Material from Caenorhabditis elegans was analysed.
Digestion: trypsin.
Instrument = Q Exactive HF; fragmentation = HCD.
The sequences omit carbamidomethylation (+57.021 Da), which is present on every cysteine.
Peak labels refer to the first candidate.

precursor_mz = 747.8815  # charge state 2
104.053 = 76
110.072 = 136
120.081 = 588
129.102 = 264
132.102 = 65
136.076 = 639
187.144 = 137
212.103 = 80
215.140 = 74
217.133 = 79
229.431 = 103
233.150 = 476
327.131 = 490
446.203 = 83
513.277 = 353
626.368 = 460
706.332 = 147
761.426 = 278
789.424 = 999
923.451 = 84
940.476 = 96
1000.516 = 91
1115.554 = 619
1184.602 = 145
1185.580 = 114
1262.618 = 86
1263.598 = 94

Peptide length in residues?
A total of 12 residues.

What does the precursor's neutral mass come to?
The neutral mass is 1493.748 Da, from (m/z − 1.00728) × 2.

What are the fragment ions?
F immonium (120.081), y1 (132.102), Y immonium (136.076), internal PN (212.103), y2-H2O (215.140), y2 (233.150), internal PND (327.131), b4 (513.277), b5 (626.368), a6 (761.426), b6 (789.424), b8 (1000.516), b9 (1115.554), b10 (1262.618)

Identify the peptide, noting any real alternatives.
VRQEIYPNDFTI 0.99

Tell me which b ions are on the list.
b4, b5, b6, b8, b9 and b10.

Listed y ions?
y1 and y2.

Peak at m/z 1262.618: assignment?
The peak at m/z 1262.618 is b10: the first 10 residues (VRQEIYPNDF), charge 1+.